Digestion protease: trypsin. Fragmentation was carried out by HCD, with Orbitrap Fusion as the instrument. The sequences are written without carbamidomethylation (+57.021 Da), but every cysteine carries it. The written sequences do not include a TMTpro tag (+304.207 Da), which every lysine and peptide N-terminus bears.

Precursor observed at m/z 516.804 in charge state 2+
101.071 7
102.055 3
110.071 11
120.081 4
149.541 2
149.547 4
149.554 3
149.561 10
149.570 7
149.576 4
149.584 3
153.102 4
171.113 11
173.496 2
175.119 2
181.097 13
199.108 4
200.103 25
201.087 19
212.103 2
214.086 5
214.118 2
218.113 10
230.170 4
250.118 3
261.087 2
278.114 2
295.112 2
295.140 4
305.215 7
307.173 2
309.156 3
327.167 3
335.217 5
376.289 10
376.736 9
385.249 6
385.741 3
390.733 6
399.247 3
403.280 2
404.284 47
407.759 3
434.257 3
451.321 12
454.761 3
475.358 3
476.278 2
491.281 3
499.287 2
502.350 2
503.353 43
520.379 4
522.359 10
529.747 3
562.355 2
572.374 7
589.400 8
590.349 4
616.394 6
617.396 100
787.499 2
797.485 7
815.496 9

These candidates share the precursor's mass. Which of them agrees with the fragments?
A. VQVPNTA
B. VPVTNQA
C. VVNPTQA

Option C. Matches among the b and y ions: 1 for A, 3 for B and 5 for C.

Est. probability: 90%
Fragment matches: Imm-Q = 101.071 | int. PT-CO = 171.113 | int. PT-H2O = 181.097 | int. PT = 199.108 | y2-H2O = 200.103 | y2-NH3 = 201.087 | int. NP = 212.103 | int. VN = 214.118 | y2 = 218.113 | whole tag = 305.215 | int. PTQ-H2O = 309.156 | int. PTQ = 327.167 | a1 = 376.289 | b1 = 404.284 | a2 = 475.358 | b2 = 503.353 | a3 = 589.400 | b3 = 617.396 | a5 = 787.499 | b5-H2O = 797.485 | b5 = 815.496